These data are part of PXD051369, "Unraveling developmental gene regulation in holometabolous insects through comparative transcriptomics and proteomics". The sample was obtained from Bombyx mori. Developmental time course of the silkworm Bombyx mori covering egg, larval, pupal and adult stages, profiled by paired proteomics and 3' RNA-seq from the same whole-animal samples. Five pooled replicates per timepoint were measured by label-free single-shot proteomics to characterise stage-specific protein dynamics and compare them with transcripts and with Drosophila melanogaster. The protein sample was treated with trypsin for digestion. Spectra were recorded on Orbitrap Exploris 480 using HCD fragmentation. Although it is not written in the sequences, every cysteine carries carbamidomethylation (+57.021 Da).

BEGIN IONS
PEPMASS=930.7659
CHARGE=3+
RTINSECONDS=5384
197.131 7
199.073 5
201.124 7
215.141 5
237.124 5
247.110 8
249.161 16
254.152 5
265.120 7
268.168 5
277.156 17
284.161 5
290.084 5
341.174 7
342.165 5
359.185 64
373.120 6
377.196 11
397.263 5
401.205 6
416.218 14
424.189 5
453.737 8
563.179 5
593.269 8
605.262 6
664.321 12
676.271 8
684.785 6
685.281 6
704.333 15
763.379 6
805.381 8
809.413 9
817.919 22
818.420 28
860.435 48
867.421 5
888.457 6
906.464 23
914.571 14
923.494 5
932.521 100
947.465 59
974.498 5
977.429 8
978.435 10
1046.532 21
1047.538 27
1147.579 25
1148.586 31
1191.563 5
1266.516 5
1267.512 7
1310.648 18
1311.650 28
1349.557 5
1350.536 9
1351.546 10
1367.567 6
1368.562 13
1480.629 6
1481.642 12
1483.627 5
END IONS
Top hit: KMETDVTGDCETLYTVSPVASEW(ox)R
Estimated confidence: favoured, 75%
Not ruled out: none
Neutral mass: 2789.276 Da
Peak annotations: {"int. PVA": 268.168, "int. VSP": 284.161, "y2-H2O": 359.185, "y2": 377.196, "y4": 593.269, "b5": 605.262, "b6": 704.333, "y6": 763.379, "b7": 805.381, "y14-H2O++": 818.420, "y7": 860.435, "y8": 947.465, "b9": 977.429, "b9 13C": 978.435, "y9": 1046.532, "y9 13C": 1047.538, "y10": 1147.579, "y10 13C": 1148.586, "b11": 1266.516, "b11 13C": 1267.512, "y11": 1310.648, "y11 13C": 1311.650, "b12-H2O": 1349.557, "b12-NH3": 1350.536, "b12-NH3 13C": 1351.546, "b12": 1367.567, "b13": 1480.629}